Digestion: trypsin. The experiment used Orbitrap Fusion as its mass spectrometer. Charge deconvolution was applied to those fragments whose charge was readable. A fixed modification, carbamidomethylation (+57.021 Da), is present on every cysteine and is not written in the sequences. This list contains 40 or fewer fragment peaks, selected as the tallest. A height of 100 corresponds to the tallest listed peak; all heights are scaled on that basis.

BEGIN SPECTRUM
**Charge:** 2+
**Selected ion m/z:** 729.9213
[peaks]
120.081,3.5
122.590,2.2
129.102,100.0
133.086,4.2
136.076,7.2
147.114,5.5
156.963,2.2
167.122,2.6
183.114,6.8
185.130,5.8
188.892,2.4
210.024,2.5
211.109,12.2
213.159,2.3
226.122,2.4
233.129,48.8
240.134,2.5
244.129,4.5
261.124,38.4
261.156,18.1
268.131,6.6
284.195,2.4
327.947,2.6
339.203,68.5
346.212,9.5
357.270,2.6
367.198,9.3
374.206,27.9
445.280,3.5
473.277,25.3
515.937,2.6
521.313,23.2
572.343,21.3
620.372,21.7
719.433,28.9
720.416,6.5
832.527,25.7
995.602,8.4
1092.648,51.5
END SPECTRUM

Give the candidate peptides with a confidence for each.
{"(-17.03)-QVGVPYIVVFLNK": 0.99}

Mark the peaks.
120.081 → F immonium
129.102 → y_1-H2O
136.076 → Y immonium
147.114 → y_1
183.114 → a_2
211.109 → b_2
240.134 → a_3
244.129 → y_2-NH3
261.156 → y_2
268.131 → b_3
339.203 → a_4
346.212 → internal VVF
367.198 → b_4
374.206 → internal PYI
473.277 → internal VPYI
521.313 → y_4
572.343 → internal PYIVV
620.372 → y_5
719.433 → y_6
832.527 → y_7
995.602 → y_8
1092.648 → y_9

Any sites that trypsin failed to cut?
No missed cleavages.